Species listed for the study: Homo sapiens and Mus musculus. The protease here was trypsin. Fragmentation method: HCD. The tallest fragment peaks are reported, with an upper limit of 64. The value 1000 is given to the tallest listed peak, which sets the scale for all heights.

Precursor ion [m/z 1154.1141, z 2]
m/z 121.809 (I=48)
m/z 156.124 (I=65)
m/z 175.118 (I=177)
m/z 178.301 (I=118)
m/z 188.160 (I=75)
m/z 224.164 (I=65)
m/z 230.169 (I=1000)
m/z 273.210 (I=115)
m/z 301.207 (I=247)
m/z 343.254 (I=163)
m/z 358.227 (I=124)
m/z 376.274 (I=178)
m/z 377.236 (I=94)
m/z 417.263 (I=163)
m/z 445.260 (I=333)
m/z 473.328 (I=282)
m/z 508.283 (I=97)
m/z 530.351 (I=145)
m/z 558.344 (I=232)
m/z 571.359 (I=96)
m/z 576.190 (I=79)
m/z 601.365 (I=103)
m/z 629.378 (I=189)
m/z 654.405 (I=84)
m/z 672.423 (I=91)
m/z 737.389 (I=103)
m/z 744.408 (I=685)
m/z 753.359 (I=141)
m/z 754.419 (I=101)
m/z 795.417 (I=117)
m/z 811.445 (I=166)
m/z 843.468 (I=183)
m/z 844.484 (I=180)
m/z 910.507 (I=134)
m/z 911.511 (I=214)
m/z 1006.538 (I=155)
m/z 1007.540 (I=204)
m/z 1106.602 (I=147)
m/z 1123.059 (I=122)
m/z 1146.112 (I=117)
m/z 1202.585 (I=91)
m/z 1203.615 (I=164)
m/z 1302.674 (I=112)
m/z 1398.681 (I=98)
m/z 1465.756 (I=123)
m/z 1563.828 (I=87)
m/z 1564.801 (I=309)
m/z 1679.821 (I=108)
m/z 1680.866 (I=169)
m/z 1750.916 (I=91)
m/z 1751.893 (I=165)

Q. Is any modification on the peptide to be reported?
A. Yes. What should be reported: a TMT 6/10/11-plex tag on the N-terminus.

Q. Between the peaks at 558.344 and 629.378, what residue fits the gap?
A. The gap equals 71.034 and corresponds to alanine (A), which has a residue mass of 71.037.

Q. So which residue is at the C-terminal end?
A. Arginine, R.

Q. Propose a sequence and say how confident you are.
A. [+229.1629]-AGSLADVYVYEVGPGPGGITR - firm, 99%

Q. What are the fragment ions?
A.
  175.118 y1 +R
  754.419 y8
  811.445 y9 +G
  910.507 y10 +V
  1563.828 y15
  301.207 b1 +[+229.1629]-A
  358.227 b2 +G
  445.260 b3 +S
  558.344 b4 +L
  629.378 b5 +A
  744.408 b6 +D
  843.468 b7 +V
  1006.538 b8 +Y
  737.389 y8-NH3
  273.210 a1
  417.263 a3
  530.351 a4
  230.169 whole tag